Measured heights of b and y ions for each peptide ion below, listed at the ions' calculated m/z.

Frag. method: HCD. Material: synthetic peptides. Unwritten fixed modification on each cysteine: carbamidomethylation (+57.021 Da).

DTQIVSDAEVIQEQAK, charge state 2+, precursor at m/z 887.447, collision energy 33
[147.113,50] y1;[217.082,140] b2;[218.150,80] y2;[345.140,1000] b3;[346.208,130] y3;[458.225,640] b4;[475.251,260] y4;[557.293,120] b5;[603.310,370] y5;[644.325,30] b6
[715.380,30] y13++;[716.394,360] y6;[815.462,200] y7;[830.389,30] b8;[944.505,150] y8;[959.432,40] b9;[1015.542,190] y9;[1058.500,10] b10;[1130.569,170] y10;[1171.584,10] b11
[1217.601,790] y11;[1299.643,40] b12;[1316.669,540] y12;[1429.753,110] y13

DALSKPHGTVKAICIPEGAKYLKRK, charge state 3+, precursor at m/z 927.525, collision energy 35
[147.113,40] y1;[187.071,260] b2;[300.155,250] b3;[303.214,50] y2;[387.187,180] b4;[482.309,60] y8++;[503.769,30] b10++;[515.282,40] b5;[544.393,40] y4;[567.817,40] b11++
[595.356,290] y10++;[603.336,100] b12++;[659.878,80] b13++;[707.456,90] y5;[739.893,80] b14++;[796.435,50] b15++;[823.974,40] y14++;[907.463,30] b9;[963.610,220] y8;[1006.532,100] b10
[1016.590,80] y18++;[1085.120,100] y19++;[1092.652,100] y9;[1133.646,260] y20++;[1134.627,110] b11;[1189.705,1000] y10;[1205.664,50] b12;[1302.789,70] y11;[1462.820,80] y12

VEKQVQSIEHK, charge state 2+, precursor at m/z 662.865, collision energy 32
[147.113,150] y1;[229.118,180] b2;[284.172,510] y2;[413.214,190] y3;[485.272,230] b4;[548.809,1000] y9++;[589.812,160] b10++;[613.330,790] y5;[741.389,370] y6;[840.457,720] y7
[968.516,630] y8;[1041.557,160] b9;[1096.611,270] y9

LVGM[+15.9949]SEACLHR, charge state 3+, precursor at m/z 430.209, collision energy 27
[175.119,160] y1;[213.160,200] b2;[270.181,20] b3;[293.150,20] y4++;[312.178,170] y2;[328.668,50] y5++;[393.190,30] y6++;[417.217,20] b4;[425.262,130] y3;[436.706,220] y7++
[510.223,130] y8++;[538.734,1000] y9++;[585.293,210] y4;[588.268,320] y10++;[633.291,10] b6;[656.330,310] y5;[785.372,140] y6;[872.404,470] y7

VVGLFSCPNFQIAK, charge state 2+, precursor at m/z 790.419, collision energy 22
[147.113,60] y1;[199.144,170] b2;[218.150,190] y2;[256.166,280] b3;[331.234,90] y3;[369.250,330] b4;[459.293,70] y4;[489.247,10] y8++;[516.318,280] b5;[532.763,20] y9++
[603.350,70] b6;[606.298,160] y10++;[662.840,110] y11++;[691.350,500] y12++;[720.404,20] y6;[740.884,130] y13++;[763.381,210] b7;[817.457,750] y7;[977.487,380] y8;[1064.519,930] y9
[1121.545,40] b10;[1211.588,1000] y10;[1249.603,50] b11;[1324.672,40] y11;[1362.688,90] b12;[1381.693,310] y12;[1433.725,50] b13

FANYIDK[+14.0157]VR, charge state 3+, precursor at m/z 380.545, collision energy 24
[175.119,30] y1;[208.653,10] y3++;[219.113,50] b2;[322.708,30] y5++;[404.240,110] y6++;[416.298,50] y3;[461.261,580] y7++;[496.780,1000] y8++;[531.325,50] y4;[644.409,50] y5
[807.472,20] y6

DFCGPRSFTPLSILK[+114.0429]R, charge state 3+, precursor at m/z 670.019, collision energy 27
[175.119,60] y1;[263.103,50] b2;[265.674,10] y3++;[322.216,30] y4++;[365.732,50] y5++;[410.674,10] b7++;[417.257,160] y2;[423.133,70] b3;[470.801,840] y7++;[480.155,10] b4
[484.208,30] b8++;[521.324,90] y8++;[530.341,460] y3;[534.732,200] b9++;[583.258,230] b10++;[639.800,90] b11++;[643.425,260] y4;[683.316,100] b12++;[730.457,1000] y5;[733.309,20] b6
[739.858,10] b13++;[764.952,70] y12++;[793.462,280] y13++;[820.341,30] b7;[843.541,180] y6;[873.478,280] y14++;[940.594,520] y7;[967.409,140] b8;[1041.641,30] y8;[1068.457,810] b9
[1278.594,60] b11;[1365.626,50] b12;[1478.710,10] b13

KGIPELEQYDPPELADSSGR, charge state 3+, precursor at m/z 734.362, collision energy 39
[136.073,500] imm Y;[175.119,380] y1;[186.124,70] b2;[232.140,40] y2;[299.208,280] b3;[319.172,70] y3;[406.204,750] y4;[466.228,330] y9++;[514.754,600] y10++;[521.231,270] y5
[525.303,160] b5;[592.269,450] y6;[638.387,200] b6;[705.353,620] y7;[767.430,230] b7;[834.395,430] y8;[895.488,180] b8;[931.448,1000] y9;[1028.501,680] y10;[1058.552,60] b9
[1173.579,240] b10

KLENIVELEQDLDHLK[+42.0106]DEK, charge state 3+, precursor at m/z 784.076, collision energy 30
[147.113,507] y1;[242.186,113] b2;[276.155,591] y2;[371.229,183] b3;[391.182,324] y3;[406.219,141] y6++;[561.288,127] y4;[598.356,380] b5;[674.372,324] y5;[697.424,127] b6
[762.881,366] y12++;[811.431,352] y6;[826.467,451] b7;[827.402,423] y13++;[838.928,352] b14++;[876.936,774] y14++;[926.458,352] y7;[933.478,141] y15++;[990.500,366] y16++;[1038.036,1000] b17++
[1039.542,155] y8;[1055.021,732] y17++;[1102.558,268] b18++;[1111.563,718] y18++;[1154.569,380] y9;[1311.679,113] b11